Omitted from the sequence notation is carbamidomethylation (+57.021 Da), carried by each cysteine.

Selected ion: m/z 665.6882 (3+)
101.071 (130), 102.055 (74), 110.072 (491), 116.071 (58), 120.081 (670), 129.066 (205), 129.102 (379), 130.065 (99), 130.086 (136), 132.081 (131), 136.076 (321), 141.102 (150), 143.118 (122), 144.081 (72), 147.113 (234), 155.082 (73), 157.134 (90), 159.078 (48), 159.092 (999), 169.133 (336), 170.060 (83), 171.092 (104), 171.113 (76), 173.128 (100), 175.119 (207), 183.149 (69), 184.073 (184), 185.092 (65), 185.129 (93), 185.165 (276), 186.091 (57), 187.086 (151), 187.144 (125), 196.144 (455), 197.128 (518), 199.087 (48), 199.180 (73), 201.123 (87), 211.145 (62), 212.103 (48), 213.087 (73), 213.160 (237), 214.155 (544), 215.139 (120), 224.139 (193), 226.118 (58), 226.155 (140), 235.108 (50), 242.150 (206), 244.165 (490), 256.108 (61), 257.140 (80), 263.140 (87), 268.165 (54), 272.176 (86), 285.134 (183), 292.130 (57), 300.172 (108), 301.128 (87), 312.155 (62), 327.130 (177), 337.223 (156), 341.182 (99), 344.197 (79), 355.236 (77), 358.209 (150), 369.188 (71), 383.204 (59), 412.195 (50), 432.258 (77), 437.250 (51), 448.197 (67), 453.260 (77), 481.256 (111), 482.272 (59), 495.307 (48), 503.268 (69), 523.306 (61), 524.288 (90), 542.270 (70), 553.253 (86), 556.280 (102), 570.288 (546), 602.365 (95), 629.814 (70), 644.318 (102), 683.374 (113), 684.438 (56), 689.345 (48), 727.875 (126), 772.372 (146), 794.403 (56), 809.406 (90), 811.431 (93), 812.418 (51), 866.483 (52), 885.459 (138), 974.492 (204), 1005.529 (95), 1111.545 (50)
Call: QILWPVFHYQIPDNPK, 99%
Modified residues: none
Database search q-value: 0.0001
Protein's organism: Neurospora crassa
Measured neutral mass: 1994.043 Da
Stretches of unproven order: Q1-I2, P5-V6, P12-D13
Peak identities: y1 at 147.113, y2 at 244.165, y3 at 358.209, y5 at 570.288, y6 at 683.374, y7 at 811.431, y8 at 974.492, y9 at 1111.545, y9 2+ at 556.280, y10 2+ at 629.814, y12 2+ at 727.875, b2 at 242.150, b3 at 355.236, y1-H2O at 129.102, y1-NH3 at 130.086, y2-H2O at 226.155, y3-NH3 at 341.182, y3-NH3 2+ at 171.092, y7-NH3 at 794.403, b2-H2O at 224.139, b3-H2O at 337.223, b4-H2O at 523.306, b4-NH3 at 524.288, a1 at 101.071, a2 at 214.155, int. PV-CO at 169.133, int. IP-CO at 183.149, int. PD-CO at 185.092, int. PV at 197.128, int. IP at 211.145, int. NP at 212.103, int. PD at 213.087, int. FH-CO at 257.140, int. LW-CO at 272.176, int. FH at 285.134, int. YQ at 292.130, int. LW at 300.172, int. HY at 301.128, int. PDN at 327.130, int. PVF at 344.197, int. FHY at 448.197, int. PVFH at 481.256, int. HYQI at 542.270, int. PVFHY at 644.318, imm H at 110.072, imm F at 120.081, imm Y at 136.076, imm W at 159.092

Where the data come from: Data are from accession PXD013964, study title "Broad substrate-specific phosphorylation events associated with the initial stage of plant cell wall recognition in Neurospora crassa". In terms of species, the sample is from Neurospora crassa. Conditions of this sample: strain: FGSC 2489; genotype: wild type; medium: Vogel's salts, pre-grown on 2% sucrose; treatment: glucomannodextrins; dose: 2 mM; time: 2 minute. Peptides were produced with trypsin as the protease. Measurements were performed with Q Exactive as the instrument.